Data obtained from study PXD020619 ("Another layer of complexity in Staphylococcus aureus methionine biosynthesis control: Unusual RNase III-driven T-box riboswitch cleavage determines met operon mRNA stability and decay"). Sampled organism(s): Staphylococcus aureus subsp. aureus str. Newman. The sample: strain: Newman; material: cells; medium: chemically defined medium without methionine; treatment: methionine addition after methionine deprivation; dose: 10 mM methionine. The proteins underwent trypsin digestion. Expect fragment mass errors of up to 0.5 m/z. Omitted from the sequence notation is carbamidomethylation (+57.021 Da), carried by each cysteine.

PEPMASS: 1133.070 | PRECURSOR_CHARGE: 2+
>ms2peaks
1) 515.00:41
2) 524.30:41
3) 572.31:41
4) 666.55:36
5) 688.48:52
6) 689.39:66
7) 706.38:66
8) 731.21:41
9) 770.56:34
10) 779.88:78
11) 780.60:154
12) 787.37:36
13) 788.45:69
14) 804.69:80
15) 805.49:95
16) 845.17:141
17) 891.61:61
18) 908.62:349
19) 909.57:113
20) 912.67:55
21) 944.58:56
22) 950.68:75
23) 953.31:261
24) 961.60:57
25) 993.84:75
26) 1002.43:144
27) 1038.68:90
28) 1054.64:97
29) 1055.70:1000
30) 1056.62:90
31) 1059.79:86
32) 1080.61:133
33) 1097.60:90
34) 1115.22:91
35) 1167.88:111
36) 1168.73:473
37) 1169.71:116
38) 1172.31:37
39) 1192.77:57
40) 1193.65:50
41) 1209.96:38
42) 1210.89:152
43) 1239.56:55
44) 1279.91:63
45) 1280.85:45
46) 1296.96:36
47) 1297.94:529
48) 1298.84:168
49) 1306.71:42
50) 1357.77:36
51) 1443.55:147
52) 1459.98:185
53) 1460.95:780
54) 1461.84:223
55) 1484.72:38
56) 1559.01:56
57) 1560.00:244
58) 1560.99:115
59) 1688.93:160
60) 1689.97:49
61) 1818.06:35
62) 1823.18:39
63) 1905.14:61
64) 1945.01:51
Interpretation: FNVSEEVYEIFQNTMLK[Label:13C(6)15N(2)]R[Label:13C(6)15N(4)] - 0.99
Protein match: Transketolase (tkt, P66962); Position in protein: 285-302; Taxon: Staphylococcus aureus
Peak identities:
* 666.55 = y5
* 688.48 = b6-H2O
* 689.39 = b6-NH3
* 706.38 = b6
* 731.21 = y11²⁺
* 780.60 = y6
* 787.37 = b7-H2O
* 788.45 = b7-NH3
* 805.49 = b7
* 845.17 = y13²⁺
* 891.61 = y7-NH3
* 908.62 = y7
* 909.57 = y7 M+1
* 950.68 = b8-H2O
* 953.31 = y15²⁺
* 1038.68 = y8-NH3
* 1055.70 = y8
* 1056.62 = y8 M+1
* 1059.79 = y17²⁺
* 1080.61 = b9-NH3
* 1097.60 = b9
* 1168.73 = y9
* 1169.71 = y9 M+1
* 1192.77 = b10-H2O
* 1279.91 = y10-H2O
* 1297.94 = y10
* 1298.84 = y10 M+1
* 1357.77 = b11
* 1460.95 = y11
* 1461.84 = y11 M+1
* 1560.00 = y12
* 1560.99 = y12 M+1
* 1688.93 = y13
* 1689.97 = y13 M+1
* 1818.06 = y14
* 1905.14 = y15
* 1945.01 = b16